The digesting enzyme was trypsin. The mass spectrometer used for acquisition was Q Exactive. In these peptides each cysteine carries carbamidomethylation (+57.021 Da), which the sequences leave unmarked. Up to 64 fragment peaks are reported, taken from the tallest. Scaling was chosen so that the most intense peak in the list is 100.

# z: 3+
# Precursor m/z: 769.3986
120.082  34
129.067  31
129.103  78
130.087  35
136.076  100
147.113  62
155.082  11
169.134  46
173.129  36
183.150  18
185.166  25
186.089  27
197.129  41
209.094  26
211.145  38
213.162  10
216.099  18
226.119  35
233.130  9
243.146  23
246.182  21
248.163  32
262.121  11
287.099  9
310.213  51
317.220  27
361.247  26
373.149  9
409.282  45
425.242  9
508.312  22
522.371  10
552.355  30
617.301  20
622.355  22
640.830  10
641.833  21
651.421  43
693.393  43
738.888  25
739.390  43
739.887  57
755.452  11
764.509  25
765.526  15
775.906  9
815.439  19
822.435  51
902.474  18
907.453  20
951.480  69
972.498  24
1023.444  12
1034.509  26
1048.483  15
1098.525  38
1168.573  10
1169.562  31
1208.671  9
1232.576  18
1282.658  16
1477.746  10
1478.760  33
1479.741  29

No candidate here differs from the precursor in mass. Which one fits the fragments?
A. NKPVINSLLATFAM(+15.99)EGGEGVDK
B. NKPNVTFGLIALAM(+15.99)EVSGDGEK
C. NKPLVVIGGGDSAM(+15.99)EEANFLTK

C
Matched b and y ions by option: 3 for A, 2 for B and 15 for C.

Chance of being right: 99%
Identified fragments:
Imm-F: 120.082
y1-H2O: 129.103
y1-NH3: 130.087
y1: 147.113
b2-NH3: 226.119
b2: 243.146
y2: 248.163
GGGD internal: 287.099
PLV internal: 310.213
y3: 361.247
PLVV internal: 409.282
y4: 508.312
b5: 552.355
y5: 622.355
b6: 651.421
y6: 693.393
b7: 764.509
y7: 822.435
y8: 951.480
y9: 1098.525
y10: 1169.562
b13: 1208.671